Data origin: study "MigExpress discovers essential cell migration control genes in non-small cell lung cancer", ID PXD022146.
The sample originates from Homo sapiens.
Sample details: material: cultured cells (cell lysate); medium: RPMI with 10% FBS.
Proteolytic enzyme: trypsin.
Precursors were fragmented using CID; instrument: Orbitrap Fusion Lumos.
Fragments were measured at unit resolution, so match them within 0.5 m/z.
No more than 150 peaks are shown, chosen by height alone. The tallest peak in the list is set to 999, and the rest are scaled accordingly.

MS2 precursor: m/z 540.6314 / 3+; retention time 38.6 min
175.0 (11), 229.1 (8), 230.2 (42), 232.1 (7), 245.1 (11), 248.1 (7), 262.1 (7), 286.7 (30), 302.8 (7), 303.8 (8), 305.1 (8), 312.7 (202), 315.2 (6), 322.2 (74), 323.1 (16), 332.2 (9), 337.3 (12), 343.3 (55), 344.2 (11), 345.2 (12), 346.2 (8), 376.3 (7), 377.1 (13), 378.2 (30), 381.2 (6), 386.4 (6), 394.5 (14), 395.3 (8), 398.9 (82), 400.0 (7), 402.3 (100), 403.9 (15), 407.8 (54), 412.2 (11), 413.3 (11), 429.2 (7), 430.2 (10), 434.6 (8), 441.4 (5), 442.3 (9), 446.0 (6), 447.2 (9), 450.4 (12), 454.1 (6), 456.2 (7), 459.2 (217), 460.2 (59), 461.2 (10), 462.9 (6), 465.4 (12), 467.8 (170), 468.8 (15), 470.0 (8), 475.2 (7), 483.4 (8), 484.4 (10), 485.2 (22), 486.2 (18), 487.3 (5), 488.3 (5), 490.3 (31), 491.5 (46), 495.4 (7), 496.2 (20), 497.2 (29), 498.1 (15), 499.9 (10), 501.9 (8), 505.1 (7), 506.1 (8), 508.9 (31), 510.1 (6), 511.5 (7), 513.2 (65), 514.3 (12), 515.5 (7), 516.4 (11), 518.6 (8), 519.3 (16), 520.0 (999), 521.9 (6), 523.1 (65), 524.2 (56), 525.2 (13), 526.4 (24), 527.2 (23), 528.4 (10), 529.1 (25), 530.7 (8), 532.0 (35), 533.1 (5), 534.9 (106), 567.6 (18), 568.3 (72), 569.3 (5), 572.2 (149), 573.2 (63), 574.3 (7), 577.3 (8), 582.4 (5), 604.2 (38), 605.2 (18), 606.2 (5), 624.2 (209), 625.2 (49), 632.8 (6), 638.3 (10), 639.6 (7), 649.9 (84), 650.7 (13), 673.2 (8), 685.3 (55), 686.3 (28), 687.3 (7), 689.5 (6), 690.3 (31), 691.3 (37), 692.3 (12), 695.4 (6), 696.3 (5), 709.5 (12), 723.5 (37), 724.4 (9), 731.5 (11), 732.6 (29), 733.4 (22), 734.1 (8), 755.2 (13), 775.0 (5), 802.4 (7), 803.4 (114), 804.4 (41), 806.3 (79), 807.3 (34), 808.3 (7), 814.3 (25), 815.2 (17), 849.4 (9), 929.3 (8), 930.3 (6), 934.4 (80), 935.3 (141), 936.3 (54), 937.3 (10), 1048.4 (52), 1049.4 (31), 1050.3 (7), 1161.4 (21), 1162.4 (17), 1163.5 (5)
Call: [+229.1629]-IFNSDELIHFR (0.99)
Monoisotopic mass: 1618.8670 Da
Share of listed intensity explained: 37%
Bond coverage: 9 of 10
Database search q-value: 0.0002
Taxon: Homo sapiens
Peaks accounted for:
- 322.2: y2
- 459.2: y3
- 230.2: y3++
- 572.2: y4
- 286.7: y4++
- 685.3: y5
- 814.3: y6
- 407.8: y6++
- 508.9: y8++
- 490.3: b2
- 604.2: b3
- 691.3: b4
- 806.3: b5
- 935.3: b6
- 467.8: b6++
- 1048.4: b7
- 1161.4: b8
- 649.9: b9++
- 723.5: b10++
- 398.9: y6-H2O++
- 534.9: precursor-H2O+++
- 460.2: y3 13C
- 573.2: y4 13C
- 605.2: b3 13C
- 686.3: y5 13C
- 692.3: b4 13C
- 807.3: b5 13C
- 815.2: y6 13C
- 936.3: b6 13C
- 1049.4: b7 13C
- 1162.4: b8 13C